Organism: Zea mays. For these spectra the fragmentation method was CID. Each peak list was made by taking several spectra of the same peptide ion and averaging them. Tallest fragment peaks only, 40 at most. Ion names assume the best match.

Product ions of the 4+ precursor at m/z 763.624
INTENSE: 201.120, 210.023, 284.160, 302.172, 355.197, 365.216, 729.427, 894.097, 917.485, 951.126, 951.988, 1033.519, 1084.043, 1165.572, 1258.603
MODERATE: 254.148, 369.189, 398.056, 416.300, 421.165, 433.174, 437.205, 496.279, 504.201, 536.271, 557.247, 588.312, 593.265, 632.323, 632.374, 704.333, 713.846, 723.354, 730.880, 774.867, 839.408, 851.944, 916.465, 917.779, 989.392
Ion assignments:
y3 416.300
y5 632.374
y6 729.427
y6 2+ 365.216
y9 2+ 588.312
y11 2+ 730.880
y13 2+ 851.944
y14 2+ 916.465
y15 2+ 951.988
y16 2+ 1033.519
y17 2+ 1084.043
y18 2+ 1165.572
y20 2+ 1258.603
y20 3+ 839.408
y23 3+ 951.126
b2 201.120
b3 302.172
b5 536.271
b3-H2O 284.160
b4-H2O 355.197
b7-H2O 704.333
internal AYGE 421.165
Putative peptide: TVTAYGEYTYAELEREPYWPSEKLR
How sure: firm
Mods: none | Bonds covered: 14 of 24 | Order not shown by the fragments: T1-V2, A4-Y5, G6-E7, L13-E14, R15-E16, P17-W19, S21-E22, K23-R25